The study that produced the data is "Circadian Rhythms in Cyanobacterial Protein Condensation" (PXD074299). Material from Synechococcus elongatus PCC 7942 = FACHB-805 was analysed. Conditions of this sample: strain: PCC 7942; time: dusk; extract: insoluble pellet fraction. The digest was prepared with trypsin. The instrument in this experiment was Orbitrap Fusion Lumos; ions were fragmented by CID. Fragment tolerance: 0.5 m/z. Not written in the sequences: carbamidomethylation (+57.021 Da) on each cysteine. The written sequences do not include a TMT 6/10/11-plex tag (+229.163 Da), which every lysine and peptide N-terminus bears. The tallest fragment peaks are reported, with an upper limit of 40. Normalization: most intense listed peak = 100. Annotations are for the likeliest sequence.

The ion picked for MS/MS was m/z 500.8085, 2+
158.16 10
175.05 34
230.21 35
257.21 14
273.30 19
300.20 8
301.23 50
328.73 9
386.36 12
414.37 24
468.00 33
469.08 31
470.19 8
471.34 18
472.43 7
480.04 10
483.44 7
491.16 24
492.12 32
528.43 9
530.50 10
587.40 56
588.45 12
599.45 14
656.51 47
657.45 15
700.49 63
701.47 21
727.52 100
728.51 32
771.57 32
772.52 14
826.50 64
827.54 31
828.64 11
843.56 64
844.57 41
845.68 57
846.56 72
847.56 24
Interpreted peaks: 158.16 [y1-NH3]; 175.05 [y1]; 257.21 [y2-NH3]; 273.30 [a1]; 301.23 [b1]; 386.36 [a2]; 414.37 [b2]; 471.34 [b3]; 472.43 [b3 iso1]; 492.12 [precursor-H2O²⁺]; 528.43 [b4]; 530.50 [y6]; 587.40 [y7]; 588.45 [y7 iso1]; 599.45 [b5]; 656.51 [b6]; 657.45 [b6 iso1]; 700.49 [y8]; 701.47 [y8 iso1]; 727.52 [b7]; 728.51 [b7 iso1]; 826.50 [b8]; 827.54 [b8 iso1]
Proposed peptides:
  ALGGAGAVR - near certain, 99%
Modified residues: only the fixed ones; Error: -0.4 ppm; Share of listed intensity explained: 59%; Bonds covered: 8 of 8; Species: Synechococcus sp.; Cleavage: one end was not made by the enzyme; Order not fixed by the main ion series: none